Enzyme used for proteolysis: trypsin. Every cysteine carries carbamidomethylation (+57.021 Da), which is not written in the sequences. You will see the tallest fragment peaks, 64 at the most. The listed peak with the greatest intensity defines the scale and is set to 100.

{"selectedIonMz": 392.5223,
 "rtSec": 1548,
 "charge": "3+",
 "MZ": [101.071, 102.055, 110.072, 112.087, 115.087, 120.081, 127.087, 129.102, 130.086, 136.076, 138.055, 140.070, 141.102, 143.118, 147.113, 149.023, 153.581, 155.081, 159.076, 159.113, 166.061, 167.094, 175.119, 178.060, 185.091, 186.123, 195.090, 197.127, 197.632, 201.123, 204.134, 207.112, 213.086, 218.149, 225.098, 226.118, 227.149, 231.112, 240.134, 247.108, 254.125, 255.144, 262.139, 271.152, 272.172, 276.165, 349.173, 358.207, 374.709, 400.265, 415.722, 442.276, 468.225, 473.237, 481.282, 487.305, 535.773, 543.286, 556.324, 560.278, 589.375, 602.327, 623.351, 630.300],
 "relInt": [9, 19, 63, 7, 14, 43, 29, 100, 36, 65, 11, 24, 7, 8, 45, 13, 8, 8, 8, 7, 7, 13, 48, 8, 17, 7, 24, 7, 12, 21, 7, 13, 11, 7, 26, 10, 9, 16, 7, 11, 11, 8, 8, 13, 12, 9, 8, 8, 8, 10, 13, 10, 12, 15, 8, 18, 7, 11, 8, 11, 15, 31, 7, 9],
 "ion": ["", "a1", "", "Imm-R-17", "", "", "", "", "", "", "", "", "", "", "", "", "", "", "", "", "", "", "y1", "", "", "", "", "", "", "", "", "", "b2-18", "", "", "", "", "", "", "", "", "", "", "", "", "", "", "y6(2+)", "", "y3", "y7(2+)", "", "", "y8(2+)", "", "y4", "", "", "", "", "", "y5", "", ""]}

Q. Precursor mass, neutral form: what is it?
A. Evaluating 3 × (m/z − 1.00728) gives 1174.545 Da.

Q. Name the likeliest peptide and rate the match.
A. ETDDIDSPKR - 98%

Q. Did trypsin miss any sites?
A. Cleavage did not occur after K9; the total is 1.

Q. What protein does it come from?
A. LIM and calponin homology domains-containing protein 1 (Limch1, Q3UH68), residues 163 to 172.

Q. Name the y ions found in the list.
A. y1, y3, y4, y5, y6, y7 and y8.

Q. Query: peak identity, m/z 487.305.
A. m/z 487.305 is due to y4, that is, the last 4 residues (SPKR), charge 1+.